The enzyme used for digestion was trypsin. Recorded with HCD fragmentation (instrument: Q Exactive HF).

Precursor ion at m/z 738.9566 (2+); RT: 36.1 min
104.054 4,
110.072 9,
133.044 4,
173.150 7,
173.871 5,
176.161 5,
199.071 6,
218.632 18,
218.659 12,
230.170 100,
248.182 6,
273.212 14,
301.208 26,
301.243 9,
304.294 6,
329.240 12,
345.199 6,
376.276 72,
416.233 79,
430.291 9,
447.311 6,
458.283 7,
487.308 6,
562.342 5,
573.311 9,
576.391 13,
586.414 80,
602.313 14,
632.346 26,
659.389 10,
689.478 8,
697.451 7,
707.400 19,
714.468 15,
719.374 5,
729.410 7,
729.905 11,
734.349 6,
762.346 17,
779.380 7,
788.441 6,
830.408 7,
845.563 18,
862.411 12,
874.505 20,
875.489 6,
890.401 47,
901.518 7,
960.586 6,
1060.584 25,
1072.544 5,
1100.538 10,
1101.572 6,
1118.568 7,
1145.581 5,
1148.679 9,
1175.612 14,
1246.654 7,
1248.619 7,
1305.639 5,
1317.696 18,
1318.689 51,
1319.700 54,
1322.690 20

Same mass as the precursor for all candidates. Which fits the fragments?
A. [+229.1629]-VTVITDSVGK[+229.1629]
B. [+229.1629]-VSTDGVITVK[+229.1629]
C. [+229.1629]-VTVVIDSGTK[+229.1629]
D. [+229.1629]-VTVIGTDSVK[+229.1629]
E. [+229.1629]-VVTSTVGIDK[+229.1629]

B, peptide [+229.1629]-VSTDGVITVK[+229.1629].

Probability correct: 99%
Fragment matches:
m/z 376.276: y1
m/z 576.391: y3
m/z 689.478: y4
m/z 845.563: y6
m/z 960.586: y7
m/z 1148.679: y9
m/z 329.240: b1
m/z 632.346: b4
m/z 788.441: b6
m/z 901.518: b7
m/z 301.243: a1
m/z 230.170: whole tag